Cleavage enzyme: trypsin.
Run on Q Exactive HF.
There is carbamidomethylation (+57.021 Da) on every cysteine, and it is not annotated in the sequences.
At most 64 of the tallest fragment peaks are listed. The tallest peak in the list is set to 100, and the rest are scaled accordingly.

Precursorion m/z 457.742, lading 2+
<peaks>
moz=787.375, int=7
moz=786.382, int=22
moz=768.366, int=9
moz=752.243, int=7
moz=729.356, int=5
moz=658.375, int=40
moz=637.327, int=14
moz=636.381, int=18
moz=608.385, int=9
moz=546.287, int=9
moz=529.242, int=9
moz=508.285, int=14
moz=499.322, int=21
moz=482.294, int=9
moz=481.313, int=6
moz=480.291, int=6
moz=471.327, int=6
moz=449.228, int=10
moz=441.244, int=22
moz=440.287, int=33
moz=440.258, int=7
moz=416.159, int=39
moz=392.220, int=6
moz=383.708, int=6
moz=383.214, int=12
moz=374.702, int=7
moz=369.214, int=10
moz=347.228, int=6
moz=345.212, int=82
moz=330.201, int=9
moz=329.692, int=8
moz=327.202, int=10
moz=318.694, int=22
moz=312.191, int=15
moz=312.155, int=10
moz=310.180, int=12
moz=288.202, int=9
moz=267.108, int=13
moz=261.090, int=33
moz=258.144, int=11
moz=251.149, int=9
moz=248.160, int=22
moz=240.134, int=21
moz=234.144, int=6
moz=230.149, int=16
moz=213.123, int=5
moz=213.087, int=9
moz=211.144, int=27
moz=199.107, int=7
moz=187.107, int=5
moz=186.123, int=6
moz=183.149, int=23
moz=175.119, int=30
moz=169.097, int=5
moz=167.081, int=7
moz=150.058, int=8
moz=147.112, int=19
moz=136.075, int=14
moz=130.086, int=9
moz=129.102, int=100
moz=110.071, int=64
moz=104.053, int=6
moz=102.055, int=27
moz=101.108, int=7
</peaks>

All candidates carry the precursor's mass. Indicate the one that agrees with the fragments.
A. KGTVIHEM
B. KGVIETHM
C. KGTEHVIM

KGTVIHEM, labeled A.

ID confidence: very strong
Fragment annotation: 150.058 = y1 | 416.159 = y3 | 529.242 = y4 | 729.356 = y6 | 786.382 = y7 | 186.123 = b2 | 499.322 = b5 | 636.381 = b6 | 318.694 = b6^2 | 383.214 = b7^2 | 261.090 = y2-H2O | 768.366 = y7-H2O | 169.097 = b2-NH3 | 369.214 = b4-NH3 | 481.313 = b5-H2O | 482.294 = b5-NH3 | 310.180 = b6-NH3^2 | 374.702 = b7-NH3^2 | 101.108 = a1 | 471.327 = a5 | 608.385 = a6 | 449.228 = prec-NH3^2 | 240.134 = int GTV-H2O | 258.144 = int GTV | 102.055 = E immonium | 104.053 = M immonium | 110.071 = H immonium